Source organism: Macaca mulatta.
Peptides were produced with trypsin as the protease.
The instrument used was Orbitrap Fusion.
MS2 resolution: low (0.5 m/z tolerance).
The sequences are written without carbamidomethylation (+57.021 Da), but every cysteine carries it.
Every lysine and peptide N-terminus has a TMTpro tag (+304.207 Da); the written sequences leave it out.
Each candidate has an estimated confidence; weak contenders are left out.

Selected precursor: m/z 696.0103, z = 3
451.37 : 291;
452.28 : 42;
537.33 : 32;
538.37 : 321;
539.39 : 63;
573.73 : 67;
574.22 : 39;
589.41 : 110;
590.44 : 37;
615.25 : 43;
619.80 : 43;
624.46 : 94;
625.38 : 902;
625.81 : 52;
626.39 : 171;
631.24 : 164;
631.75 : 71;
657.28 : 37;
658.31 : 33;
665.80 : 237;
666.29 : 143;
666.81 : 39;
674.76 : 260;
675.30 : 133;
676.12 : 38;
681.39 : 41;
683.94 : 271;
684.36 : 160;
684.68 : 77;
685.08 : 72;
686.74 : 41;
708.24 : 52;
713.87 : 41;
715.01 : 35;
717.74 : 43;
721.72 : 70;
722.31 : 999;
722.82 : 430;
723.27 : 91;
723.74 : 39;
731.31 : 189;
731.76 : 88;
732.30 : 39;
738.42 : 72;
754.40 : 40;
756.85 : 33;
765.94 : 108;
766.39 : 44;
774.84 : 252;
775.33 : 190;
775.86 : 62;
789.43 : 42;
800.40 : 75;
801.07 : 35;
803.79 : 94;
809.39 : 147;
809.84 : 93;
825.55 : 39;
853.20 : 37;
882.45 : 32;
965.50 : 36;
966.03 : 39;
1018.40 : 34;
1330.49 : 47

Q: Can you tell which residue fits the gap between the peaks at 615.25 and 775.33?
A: Gap 160.08: cysteine (C) with carbamidomethylation, residue mass 160.03.

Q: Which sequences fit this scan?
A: YM(ox)CENQDSISSK
Conf.: firm, 99%
Alternative assignments: none

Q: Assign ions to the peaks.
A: {"y1": 451.37, "y1 13C": 452.28, "y2": 538.37, "y2 13C": 539.39, "b6^2+": 573.73, "b2": 615.25, "y3": 625.38, "b7^2+": 631.24, "b8-H2O^2+": 665.80, "b8^2+": 674.76, "b9-H2O^2+": 722.31, "b9^2+": 731.31, "y4": 738.42, "b10-H2O^2+": 765.94, "b10^2+": 774.84, "b3": 775.33, "b11-H2O^2+": 809.39, "y5": 825.55, "b5": 1018.40}

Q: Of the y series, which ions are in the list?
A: y1, y2, y3, y4 and y5.

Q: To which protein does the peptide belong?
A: Albumin (ALB, Q28522), residues 279 to 290; it is shared, with other genes numbering 1.

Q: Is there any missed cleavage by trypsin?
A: No site was missed.